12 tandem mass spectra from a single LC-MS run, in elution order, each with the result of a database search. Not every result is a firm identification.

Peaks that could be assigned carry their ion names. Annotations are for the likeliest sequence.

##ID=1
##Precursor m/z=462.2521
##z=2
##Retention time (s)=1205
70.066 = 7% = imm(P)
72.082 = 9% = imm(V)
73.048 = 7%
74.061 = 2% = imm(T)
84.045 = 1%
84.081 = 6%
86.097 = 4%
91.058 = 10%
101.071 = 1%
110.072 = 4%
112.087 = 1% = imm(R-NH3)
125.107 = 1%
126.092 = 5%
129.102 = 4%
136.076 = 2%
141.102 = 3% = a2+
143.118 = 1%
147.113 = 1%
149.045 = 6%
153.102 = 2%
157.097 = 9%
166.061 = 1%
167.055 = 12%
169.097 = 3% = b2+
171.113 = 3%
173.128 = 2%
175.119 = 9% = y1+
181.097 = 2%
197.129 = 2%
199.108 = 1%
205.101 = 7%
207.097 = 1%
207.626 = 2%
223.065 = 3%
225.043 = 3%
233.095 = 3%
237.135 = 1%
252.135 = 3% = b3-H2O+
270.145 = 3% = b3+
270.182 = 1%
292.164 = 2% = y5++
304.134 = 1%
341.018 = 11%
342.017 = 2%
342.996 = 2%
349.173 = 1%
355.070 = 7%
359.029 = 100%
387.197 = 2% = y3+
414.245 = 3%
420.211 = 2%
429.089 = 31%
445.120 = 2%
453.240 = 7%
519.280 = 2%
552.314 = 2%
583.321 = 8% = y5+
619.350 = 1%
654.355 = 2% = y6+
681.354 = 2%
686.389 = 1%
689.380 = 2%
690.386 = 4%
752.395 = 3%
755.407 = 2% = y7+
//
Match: APTAPVPDR [60%]
Observed mass: 922.490 Da

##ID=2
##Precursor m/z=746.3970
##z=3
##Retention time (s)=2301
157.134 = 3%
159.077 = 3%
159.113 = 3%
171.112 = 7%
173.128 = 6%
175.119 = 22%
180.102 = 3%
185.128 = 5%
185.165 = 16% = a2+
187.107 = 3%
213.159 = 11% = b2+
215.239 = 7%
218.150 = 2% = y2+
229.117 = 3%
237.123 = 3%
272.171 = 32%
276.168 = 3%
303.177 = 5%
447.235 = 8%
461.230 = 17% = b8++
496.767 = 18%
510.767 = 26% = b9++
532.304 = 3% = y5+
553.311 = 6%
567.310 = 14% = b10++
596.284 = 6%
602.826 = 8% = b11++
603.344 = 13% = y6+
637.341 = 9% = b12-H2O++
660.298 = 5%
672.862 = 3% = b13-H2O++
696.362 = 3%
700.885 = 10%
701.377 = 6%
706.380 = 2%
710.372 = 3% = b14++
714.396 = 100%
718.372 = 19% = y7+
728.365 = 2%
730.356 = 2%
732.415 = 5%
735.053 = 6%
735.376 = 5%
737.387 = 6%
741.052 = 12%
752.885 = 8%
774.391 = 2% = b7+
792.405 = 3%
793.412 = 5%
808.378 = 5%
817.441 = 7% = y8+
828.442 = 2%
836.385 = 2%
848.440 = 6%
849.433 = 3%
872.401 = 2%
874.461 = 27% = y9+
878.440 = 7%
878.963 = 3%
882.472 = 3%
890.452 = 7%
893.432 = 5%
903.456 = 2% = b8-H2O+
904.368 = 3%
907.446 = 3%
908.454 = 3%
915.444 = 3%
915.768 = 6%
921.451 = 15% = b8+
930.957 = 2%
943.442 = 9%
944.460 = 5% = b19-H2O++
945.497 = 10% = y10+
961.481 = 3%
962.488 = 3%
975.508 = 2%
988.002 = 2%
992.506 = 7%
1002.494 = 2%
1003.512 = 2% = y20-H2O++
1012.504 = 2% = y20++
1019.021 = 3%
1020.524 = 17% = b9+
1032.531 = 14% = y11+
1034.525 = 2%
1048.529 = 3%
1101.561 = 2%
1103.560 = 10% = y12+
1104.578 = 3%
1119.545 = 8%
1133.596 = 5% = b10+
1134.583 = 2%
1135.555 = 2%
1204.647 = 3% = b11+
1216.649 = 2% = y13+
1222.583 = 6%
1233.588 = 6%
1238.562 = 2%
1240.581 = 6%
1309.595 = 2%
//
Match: IVETHHGFVLASAGVDASNIAK picked at isotope +1 [99%]
Calculated mass: 2235.1648 Da
Bond coverage: 13 of 21
Observed mass: 2236.169 Da (M+1 peak)
Residues whose order the peaks leave open: I1-V2, E3-G7, S18-I20, A21-K22

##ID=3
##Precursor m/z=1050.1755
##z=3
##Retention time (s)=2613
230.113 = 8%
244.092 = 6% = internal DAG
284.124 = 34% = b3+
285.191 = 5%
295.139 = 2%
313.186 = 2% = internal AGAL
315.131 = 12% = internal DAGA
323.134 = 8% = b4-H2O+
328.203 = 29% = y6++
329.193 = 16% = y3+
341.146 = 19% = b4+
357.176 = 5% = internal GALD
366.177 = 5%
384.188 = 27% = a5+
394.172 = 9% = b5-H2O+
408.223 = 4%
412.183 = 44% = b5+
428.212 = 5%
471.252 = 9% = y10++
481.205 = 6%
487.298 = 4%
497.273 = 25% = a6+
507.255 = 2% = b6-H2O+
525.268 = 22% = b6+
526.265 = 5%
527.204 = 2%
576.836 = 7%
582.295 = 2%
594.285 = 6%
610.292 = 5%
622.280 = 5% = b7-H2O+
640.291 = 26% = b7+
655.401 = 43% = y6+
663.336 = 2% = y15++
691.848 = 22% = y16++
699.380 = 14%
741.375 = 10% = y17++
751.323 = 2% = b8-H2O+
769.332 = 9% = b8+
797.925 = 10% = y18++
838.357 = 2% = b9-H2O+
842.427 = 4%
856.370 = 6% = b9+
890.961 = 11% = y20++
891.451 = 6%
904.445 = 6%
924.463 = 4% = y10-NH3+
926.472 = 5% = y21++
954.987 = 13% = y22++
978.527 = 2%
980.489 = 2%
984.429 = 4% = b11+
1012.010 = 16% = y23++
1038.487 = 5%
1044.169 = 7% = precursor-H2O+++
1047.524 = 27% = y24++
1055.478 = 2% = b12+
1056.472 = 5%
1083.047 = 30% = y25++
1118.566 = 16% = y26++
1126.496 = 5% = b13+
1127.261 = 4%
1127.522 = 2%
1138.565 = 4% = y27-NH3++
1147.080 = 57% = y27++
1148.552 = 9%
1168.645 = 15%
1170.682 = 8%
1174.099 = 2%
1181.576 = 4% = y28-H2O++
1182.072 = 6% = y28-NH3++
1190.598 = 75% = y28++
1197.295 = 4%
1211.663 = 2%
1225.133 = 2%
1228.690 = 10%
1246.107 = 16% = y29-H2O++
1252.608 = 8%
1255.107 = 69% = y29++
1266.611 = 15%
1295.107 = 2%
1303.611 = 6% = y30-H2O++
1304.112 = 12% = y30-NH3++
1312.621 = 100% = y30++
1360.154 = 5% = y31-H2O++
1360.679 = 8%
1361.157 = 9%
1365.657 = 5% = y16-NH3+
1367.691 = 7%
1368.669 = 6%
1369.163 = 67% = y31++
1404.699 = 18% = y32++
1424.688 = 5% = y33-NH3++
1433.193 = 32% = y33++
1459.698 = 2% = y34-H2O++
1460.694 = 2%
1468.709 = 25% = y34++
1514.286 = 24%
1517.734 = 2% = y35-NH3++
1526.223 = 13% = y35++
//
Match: PDAGALDESGAAANGAGELVGGGNGVGGGDGLRPGR [99%]
Calculated mass: 3147.4929 Da
Bond coverage: 23 of 35
Observed mass: 3147.505 Da
Peptide ends: one end was not made by the enzyme
Residues whose order the peaks leave open: G17-E18, G22-V26, G27-D30, G31-R33, P34-R36

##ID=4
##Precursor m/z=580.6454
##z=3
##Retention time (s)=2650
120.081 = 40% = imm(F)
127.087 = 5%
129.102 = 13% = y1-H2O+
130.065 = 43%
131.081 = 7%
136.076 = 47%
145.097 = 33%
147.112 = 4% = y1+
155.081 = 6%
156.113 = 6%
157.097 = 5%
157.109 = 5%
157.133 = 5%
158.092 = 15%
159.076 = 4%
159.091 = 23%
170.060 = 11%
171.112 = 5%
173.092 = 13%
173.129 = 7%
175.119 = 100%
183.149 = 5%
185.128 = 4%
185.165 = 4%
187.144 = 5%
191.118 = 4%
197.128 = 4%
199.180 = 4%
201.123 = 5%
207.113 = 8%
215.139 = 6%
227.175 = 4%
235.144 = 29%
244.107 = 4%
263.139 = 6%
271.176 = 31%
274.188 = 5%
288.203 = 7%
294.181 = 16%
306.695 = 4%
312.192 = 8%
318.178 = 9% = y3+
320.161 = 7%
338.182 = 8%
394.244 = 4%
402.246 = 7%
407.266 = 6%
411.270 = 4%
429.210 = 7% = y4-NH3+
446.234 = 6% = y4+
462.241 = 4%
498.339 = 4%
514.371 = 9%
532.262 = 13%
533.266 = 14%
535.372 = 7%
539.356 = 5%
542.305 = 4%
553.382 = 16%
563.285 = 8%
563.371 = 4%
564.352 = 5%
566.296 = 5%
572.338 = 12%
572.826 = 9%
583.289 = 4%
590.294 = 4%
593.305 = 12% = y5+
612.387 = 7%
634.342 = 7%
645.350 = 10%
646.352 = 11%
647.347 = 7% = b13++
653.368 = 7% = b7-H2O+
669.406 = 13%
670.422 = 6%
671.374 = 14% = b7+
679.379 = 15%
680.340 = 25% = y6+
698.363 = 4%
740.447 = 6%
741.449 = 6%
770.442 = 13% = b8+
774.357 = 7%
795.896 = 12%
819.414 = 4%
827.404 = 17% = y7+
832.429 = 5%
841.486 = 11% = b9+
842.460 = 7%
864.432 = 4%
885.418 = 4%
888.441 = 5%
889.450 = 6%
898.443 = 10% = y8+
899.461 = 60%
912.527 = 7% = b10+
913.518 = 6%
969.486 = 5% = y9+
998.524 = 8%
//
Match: KVGELGSVAAFSFQNGK picked at isotope +1 [99%]
Calculated mass: 1737.9050 Da
Bond coverage: 9 of 16
Observed mass: 1738.914 Da (M+1 peak)
Residues whose order the peaks leave open: K1-S7, N15-G16

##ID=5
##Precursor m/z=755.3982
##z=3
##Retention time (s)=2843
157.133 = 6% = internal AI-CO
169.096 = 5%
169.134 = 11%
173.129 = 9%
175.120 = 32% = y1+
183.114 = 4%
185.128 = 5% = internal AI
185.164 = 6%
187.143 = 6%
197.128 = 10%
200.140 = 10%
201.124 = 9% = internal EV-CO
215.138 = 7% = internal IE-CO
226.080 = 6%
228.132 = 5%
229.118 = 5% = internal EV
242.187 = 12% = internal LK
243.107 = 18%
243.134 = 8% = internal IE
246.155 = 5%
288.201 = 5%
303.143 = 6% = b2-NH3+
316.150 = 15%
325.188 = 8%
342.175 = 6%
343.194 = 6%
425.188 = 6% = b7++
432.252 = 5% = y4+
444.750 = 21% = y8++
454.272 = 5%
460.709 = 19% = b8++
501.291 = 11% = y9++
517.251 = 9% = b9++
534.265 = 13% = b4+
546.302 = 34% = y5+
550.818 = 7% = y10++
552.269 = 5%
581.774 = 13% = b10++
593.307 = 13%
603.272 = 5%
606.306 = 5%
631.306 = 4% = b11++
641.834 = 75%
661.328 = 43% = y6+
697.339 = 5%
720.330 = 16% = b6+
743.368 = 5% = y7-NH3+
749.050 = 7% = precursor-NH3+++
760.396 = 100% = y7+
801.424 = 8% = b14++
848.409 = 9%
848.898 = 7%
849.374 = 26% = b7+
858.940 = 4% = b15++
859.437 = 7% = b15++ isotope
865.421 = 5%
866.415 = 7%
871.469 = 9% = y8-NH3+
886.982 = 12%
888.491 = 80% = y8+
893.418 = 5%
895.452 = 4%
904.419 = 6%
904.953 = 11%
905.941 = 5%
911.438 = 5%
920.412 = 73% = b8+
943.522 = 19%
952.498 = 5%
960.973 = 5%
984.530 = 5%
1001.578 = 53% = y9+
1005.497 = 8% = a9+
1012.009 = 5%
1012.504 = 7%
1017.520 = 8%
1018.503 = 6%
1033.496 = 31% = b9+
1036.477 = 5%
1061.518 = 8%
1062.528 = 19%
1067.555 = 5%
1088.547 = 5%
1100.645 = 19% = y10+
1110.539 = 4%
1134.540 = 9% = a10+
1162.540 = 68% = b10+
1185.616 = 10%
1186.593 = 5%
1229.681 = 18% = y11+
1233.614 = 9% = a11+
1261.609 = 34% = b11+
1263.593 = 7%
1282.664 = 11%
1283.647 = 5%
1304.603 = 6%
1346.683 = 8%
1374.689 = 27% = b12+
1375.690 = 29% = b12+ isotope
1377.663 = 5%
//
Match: YRVDADEAIEVLKVDNSAVR picked at isotope +2 [99%]
Calculated mass: 2261.1652 Da
Bond coverage: 13 of 19
Observed mass: 2263.173 Da (M+2 peak)
Residues whose order the peaks leave open: Y1-D4, A5-D6, S17-V19

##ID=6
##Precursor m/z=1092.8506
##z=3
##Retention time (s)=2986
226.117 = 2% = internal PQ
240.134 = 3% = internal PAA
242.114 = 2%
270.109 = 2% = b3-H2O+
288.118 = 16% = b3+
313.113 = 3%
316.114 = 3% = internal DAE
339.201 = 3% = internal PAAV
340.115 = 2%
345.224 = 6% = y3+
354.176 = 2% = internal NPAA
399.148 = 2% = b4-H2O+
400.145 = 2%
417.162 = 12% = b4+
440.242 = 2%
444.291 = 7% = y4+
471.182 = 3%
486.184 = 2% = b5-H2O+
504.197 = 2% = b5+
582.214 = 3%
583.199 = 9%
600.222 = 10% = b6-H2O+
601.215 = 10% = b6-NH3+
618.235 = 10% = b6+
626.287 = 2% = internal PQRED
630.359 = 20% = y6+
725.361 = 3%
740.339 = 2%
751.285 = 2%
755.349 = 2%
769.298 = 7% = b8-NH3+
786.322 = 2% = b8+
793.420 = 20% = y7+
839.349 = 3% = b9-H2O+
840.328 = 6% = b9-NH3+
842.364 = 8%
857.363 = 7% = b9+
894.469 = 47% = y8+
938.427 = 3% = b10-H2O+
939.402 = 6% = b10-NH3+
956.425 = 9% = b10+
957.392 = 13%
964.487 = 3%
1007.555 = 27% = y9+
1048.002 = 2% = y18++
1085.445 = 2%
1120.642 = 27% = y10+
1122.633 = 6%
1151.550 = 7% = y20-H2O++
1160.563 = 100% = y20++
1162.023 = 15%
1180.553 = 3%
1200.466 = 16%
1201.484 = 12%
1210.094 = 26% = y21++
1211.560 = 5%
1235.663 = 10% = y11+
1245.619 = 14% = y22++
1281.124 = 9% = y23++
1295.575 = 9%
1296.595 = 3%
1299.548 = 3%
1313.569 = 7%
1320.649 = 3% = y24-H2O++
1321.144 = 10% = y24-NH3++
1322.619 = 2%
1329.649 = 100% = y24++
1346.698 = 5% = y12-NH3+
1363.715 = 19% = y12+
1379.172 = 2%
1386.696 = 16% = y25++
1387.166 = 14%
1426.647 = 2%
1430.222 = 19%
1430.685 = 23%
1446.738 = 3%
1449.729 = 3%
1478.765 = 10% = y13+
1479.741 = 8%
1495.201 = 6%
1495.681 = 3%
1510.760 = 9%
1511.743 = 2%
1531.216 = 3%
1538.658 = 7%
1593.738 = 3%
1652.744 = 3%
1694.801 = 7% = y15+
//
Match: TDAESNPAAVPQREDTDDQDLLTYGEVAVR picked at isotope +1 [99%]
Calculated mass: 3274.5226 Da
Bond coverage: 20 of 29
Observed mass: 3275.530 Da (M+1 peak)
Residues whose order the peaks leave open: T1-A3, P11-Q12, R13-D15, T16-D17, G25-E26, A28-R30

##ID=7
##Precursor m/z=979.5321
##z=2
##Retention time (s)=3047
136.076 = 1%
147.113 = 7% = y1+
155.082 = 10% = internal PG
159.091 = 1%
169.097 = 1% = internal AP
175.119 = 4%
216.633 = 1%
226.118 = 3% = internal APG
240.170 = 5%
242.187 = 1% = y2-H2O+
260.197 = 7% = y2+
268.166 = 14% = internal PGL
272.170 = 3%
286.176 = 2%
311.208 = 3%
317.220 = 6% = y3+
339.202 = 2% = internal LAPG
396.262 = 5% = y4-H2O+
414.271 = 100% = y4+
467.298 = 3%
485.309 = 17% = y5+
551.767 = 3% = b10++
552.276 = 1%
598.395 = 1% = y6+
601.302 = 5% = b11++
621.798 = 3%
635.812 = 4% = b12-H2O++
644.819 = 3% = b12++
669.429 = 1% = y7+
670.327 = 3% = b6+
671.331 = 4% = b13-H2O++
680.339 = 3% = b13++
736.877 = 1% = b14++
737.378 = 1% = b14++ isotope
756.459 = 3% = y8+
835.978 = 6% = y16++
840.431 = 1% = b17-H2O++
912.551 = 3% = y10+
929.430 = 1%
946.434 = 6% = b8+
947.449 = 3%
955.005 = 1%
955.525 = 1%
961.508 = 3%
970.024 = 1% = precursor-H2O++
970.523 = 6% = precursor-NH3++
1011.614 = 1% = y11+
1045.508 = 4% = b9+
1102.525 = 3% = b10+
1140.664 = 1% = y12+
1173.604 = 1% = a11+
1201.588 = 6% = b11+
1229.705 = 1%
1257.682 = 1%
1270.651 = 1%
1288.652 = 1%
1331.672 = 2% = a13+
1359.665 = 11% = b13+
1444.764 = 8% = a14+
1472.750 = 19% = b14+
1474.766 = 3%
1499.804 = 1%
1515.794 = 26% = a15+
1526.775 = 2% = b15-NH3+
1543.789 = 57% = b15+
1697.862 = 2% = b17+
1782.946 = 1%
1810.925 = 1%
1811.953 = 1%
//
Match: GNDQVRFEVGVSALAPGLK picked at isotope +1 [99%]
Calculated mass: 1956.0429 Da
Bond coverage: 14 of 18
Observed mass: 1957.050 Da (M+1 peak)
Residues whose order the peaks leave open: G1-D3, Q4-R6

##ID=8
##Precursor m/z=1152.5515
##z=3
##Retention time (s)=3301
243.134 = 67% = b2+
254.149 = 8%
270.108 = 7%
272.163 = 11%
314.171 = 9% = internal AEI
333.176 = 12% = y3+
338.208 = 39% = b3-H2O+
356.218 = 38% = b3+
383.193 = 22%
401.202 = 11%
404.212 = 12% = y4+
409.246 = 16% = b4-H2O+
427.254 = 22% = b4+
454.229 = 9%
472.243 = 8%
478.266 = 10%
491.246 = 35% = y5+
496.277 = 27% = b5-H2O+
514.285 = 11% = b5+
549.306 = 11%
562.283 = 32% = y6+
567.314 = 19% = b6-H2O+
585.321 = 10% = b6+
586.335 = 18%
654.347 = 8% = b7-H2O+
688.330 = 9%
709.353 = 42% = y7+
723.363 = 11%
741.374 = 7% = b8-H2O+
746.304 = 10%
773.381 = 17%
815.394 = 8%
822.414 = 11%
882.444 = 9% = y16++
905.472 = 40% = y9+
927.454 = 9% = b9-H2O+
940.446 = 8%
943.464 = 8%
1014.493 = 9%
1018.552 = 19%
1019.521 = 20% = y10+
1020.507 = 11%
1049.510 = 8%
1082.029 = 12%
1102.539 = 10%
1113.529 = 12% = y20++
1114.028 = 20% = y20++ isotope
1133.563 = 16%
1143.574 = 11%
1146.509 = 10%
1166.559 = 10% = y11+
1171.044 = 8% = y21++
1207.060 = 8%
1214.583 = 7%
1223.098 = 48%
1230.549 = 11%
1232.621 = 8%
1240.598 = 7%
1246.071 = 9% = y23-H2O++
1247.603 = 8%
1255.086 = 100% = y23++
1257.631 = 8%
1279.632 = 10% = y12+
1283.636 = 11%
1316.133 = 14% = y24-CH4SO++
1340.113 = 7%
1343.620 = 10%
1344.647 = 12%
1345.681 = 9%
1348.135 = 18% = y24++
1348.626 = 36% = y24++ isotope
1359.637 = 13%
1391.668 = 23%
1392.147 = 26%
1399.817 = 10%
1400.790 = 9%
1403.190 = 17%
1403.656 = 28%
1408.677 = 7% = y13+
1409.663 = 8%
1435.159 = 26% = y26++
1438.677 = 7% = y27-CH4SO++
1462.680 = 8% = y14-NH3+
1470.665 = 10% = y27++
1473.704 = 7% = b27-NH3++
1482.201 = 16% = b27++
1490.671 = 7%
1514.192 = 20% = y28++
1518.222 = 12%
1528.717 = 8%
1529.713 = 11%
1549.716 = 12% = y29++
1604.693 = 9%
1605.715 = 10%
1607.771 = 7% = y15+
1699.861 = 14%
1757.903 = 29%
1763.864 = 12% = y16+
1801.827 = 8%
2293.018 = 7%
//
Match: EILASASSWPADEAFDRQAEIM(ox)NPVFASADAK picked at isotope +2 [99%]
Calculated mass: 3452.6195 Da
Bond coverage: 21 of 31
Observed mass: 3454.633 Da (M+2 peak)
Residues whose order the peaks leave open: E1-I2, P10-A11, E13-D16, Q18-A19, P24-V25, D30-K32

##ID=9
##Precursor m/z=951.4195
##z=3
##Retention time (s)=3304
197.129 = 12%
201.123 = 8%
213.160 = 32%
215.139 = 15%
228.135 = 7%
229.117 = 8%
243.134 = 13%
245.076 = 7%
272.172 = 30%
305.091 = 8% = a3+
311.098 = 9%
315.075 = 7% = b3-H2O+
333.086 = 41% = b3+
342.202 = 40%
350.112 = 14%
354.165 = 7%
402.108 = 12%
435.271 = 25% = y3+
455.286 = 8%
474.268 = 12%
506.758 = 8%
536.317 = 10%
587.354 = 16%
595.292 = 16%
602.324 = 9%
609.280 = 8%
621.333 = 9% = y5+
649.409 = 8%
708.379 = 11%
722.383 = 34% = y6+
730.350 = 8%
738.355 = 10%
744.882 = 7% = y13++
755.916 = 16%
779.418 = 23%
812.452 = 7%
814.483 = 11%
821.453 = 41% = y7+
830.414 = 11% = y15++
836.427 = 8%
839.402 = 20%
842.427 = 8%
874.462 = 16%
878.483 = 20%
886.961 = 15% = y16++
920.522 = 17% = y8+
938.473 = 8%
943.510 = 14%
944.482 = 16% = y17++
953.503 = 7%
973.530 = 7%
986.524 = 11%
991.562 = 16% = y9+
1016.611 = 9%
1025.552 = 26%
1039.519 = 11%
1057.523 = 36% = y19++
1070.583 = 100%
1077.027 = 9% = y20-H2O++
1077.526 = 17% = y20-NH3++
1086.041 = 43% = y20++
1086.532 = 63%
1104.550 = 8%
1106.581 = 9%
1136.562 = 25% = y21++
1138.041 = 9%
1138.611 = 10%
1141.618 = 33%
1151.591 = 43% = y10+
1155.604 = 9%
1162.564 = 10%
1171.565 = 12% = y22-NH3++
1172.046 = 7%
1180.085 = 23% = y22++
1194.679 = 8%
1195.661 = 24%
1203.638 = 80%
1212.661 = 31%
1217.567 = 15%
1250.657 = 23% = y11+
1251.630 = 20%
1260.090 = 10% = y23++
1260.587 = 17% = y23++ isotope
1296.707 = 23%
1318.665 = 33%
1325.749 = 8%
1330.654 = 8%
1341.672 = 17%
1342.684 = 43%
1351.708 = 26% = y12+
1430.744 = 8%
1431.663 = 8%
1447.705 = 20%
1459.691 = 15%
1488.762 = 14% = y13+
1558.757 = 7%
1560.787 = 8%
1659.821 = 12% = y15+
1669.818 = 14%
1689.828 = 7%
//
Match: DGC(cam)C(cam)STGPEDLGNHTVC(cam)AVVTADFLR picked at isotope +1 [99%]
Calculated mass: 2850.2371 Da
Bond coverage: 18 of 25
Observed mass: 2851.237 Da (M+1 peak)
Residues whose order the peaks leave open: D1-C3, P8-E9, G12-N13, A22-D23, F24-R26

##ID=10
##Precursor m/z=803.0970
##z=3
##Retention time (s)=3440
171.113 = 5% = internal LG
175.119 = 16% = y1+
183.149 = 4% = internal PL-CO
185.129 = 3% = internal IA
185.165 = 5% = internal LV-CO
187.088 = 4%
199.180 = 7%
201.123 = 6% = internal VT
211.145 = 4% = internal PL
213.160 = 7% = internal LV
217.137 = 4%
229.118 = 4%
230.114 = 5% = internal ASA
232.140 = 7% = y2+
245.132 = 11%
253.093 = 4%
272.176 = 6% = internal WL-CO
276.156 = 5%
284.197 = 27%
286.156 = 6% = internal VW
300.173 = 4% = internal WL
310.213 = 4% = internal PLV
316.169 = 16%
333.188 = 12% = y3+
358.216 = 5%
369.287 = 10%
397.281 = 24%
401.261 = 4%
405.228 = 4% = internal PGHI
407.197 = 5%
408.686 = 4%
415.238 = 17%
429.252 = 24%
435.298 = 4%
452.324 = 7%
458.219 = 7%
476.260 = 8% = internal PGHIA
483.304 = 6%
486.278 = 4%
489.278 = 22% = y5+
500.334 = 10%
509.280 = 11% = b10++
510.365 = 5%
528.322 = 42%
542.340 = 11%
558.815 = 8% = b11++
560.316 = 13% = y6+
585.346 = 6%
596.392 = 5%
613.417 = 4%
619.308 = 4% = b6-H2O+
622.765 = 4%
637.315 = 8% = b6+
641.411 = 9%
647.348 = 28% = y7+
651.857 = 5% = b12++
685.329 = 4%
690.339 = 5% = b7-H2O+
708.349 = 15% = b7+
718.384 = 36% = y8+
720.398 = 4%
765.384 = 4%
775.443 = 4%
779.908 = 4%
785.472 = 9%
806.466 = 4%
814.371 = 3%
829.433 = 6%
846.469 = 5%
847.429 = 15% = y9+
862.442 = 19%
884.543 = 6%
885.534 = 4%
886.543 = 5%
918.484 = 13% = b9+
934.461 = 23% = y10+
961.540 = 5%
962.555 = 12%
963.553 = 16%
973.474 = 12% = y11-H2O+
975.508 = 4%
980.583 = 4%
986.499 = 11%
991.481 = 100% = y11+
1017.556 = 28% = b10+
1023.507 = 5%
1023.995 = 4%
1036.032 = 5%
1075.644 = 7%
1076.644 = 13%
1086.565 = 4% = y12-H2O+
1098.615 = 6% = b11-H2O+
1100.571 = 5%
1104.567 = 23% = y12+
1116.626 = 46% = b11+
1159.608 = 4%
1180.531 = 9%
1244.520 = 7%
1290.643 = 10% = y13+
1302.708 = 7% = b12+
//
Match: MTPGHIAPLVVWLGSEASAGVTGR picked at isotope +1 [99%]
Calculated mass: 2405.2525 Da
Bond coverage: 16 of 23
Observed mass: 2406.269 Da (M+1 peak)
Residues whose order the peaks leave open: M1-I6, P8-L9, G20-V21

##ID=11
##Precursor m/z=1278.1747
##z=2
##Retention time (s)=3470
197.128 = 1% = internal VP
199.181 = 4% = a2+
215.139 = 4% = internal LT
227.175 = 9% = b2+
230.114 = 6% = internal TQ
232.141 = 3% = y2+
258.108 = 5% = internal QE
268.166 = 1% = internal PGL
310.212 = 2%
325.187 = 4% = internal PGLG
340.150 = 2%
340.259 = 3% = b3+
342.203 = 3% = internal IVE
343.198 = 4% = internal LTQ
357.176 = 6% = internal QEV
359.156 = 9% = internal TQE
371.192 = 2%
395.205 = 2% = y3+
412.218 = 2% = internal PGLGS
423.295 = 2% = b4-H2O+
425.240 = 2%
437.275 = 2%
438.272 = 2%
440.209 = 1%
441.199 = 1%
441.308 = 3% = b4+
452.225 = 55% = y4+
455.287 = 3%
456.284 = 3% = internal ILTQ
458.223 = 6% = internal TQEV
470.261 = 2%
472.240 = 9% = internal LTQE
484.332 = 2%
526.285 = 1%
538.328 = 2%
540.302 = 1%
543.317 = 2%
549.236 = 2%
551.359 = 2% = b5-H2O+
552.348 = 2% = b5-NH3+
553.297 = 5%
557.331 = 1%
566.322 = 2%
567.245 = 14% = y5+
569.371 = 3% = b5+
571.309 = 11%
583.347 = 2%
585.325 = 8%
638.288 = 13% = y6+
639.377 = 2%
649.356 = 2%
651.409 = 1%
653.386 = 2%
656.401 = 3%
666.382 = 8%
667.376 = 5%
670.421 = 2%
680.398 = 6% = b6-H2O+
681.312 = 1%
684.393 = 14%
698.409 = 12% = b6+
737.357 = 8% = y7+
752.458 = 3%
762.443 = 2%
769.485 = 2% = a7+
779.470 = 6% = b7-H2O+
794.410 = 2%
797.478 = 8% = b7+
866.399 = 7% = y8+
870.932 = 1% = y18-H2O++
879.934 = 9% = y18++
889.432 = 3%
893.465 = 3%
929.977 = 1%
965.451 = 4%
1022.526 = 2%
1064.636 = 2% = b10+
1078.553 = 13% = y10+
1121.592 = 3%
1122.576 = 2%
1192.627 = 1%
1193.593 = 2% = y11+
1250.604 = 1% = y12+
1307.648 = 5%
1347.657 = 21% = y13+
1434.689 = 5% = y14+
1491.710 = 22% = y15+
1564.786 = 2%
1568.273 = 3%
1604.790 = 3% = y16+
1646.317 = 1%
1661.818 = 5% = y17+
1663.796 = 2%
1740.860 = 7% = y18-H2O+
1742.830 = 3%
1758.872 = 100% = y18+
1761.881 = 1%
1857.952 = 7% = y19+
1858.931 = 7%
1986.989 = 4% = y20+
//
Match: LILTQEVPGLGSPGDIVEVAN(deam)GYGR [99%]
Calculated mass: 2554.3279 Da
Bond coverage: 21 of 24
Observed mass: 2554.335 Da
Residues whose order the peaks leave open: I16-V17, G24-R25

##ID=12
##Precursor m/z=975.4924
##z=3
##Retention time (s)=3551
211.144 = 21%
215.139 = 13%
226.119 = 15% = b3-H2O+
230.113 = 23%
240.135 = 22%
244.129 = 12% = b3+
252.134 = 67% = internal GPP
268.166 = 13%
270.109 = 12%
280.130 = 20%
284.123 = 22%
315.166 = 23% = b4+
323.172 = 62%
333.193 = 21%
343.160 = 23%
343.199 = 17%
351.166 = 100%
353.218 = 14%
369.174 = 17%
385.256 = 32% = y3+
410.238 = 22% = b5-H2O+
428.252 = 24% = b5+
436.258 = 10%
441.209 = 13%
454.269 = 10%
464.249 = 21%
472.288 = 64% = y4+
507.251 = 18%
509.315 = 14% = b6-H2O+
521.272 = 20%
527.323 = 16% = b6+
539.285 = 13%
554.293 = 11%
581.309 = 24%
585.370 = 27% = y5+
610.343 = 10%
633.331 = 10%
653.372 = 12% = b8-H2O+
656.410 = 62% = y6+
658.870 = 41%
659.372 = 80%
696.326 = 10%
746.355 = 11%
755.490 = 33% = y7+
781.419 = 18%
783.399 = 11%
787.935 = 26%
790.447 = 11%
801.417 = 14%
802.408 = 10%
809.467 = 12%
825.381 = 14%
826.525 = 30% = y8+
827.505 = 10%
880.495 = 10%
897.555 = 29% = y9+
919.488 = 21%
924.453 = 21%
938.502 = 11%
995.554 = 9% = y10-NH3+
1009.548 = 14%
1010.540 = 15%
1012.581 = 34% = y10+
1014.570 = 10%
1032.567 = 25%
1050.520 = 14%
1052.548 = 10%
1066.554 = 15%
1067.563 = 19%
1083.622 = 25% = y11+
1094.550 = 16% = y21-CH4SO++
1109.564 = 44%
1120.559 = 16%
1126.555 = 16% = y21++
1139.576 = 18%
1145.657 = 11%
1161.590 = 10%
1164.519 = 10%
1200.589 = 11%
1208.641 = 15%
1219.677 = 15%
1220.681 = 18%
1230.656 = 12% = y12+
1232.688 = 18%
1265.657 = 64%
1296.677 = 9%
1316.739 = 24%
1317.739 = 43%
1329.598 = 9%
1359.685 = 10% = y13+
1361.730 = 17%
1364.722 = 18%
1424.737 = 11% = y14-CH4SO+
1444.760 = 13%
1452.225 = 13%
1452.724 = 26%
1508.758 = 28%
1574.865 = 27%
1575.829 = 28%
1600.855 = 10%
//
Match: GSVALVSGPPTYASFEEM(ox)ADAAVALSPLR picked at isotope +2 [99%]
Calculated mass: 2921.4481 Da
Bond coverage: 16 of 28
Observed mass: 2923.455 Da (M+2 peak)
Residues whose order the peaks leave open: G1-V3, S7-G8, P9-E16, P27-R29

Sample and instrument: Organism of origin: Frankia alni ACN14a. The sample: strain: ACN14a. The proteins underwent trypsin digestion. Acquisition instrument: Q Exactive.